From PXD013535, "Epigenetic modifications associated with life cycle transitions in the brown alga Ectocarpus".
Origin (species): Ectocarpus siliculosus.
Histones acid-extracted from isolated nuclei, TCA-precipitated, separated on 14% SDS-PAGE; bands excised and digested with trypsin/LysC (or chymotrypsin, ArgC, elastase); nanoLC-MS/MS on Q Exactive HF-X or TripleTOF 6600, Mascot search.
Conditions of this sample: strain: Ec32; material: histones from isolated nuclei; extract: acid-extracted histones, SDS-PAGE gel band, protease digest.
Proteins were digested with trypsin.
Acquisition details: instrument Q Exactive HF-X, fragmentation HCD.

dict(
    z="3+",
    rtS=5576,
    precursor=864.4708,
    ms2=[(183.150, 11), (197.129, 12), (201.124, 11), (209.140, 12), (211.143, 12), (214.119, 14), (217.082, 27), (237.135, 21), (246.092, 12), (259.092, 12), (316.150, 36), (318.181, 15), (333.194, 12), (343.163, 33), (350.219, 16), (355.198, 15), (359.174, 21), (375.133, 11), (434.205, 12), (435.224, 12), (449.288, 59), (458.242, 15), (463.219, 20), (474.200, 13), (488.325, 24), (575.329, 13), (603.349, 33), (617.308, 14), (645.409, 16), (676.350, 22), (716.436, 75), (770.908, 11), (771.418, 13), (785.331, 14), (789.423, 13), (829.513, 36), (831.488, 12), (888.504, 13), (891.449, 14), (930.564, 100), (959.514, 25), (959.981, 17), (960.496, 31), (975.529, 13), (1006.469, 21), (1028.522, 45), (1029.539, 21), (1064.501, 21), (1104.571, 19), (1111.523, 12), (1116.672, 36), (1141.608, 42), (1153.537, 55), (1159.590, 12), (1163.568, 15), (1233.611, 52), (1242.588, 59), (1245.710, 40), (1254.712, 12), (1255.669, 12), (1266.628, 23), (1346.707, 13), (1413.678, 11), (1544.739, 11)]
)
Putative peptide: HVLVPVADGSEEIESVTIIDTLVR
Probability correct: 99%
Bond coverage: 16 of 23 | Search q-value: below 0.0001 | Observed mass: 2590.391 Da | Order not shown by the fragments: H1-V2, P5-V6, S15-V16, T21-R24
Annotation:
488.325	y4
603.349	y5 +D
829.513	y7 +II
930.564	y8 +T
1116.672	y10 +SV
1245.710	y11 +E
237.135	b2 +HV
350.219	b3 +L
449.288	b4 +V
645.409	b6 +PV
716.436	b7 +A
831.488	b8 +D
888.504	b9 +G
975.529	b10 +S
1104.571	b11 +E
1233.611	b12 +E
617.308	b12^2
1346.707	b13 +I
1544.739	b15-18
209.140	a2
197.129	int VP
201.124	int VT
217.082	int SE
259.092	int EE
316.150	int ESV
343.163	int VADG